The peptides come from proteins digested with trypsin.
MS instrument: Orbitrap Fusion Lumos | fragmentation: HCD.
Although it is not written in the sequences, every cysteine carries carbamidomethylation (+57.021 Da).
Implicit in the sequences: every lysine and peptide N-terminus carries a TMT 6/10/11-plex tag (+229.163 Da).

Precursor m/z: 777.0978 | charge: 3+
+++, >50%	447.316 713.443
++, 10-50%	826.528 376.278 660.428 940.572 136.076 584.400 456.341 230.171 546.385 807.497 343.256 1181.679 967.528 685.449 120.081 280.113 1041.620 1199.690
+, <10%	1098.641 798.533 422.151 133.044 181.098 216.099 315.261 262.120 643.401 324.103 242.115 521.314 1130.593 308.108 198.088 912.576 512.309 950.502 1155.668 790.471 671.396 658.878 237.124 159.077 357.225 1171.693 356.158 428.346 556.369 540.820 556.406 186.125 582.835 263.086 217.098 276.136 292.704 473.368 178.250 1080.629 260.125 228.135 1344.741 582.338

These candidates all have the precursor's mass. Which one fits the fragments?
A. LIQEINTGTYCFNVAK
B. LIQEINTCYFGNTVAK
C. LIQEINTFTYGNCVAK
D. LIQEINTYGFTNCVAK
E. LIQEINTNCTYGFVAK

Candidate A: LIQEINTGTYCFNVAK. Matches (b and y ions) = 16 for A, 10 for B, 10 for C, 10 for D and 11 for E.

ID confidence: very high, 99%
Fragment matches: 376.28: y1; 447.32: y2; 546.39: y3; 660.43: y4; 807.50: y5; 967.53: y6; 1130.59: y7; 343.26: b1; 456.34: b2; 584.40: b3; 713.44: b4; 826.53: b5; 940.57: b6; 1041.62: b7; 1098.64: b8; 1199.69: b9; 643.40: y4-NH3; 790.47: y5-NH3; 950.50: y6-NH3; 1080.63: b8-H2O; 1181.68: b9-H2O; 1344.74: b10-H2O; 315.26: a1; 428.35: a2; 556.41: a3; 685.45: a4; 798.53: a5; 912.58: a6; 1171.69: a9; 159.08: internal-TG; 198.09: internal-NT-H2O; 216.10: internal-NT; 228.14: internal-IN; 242.12: internal-TGT-H2O; 260.13: internal-TGT; 262.12: internal-FN; 280.11: internal-CF-CO; 308.11: internal-CF; 324.10: internal-YC; 422.15: internal-CFN; 120.08: immonium F; 133.04: immonium C(cam); 136.08: immonium Y; 230.17: tag ion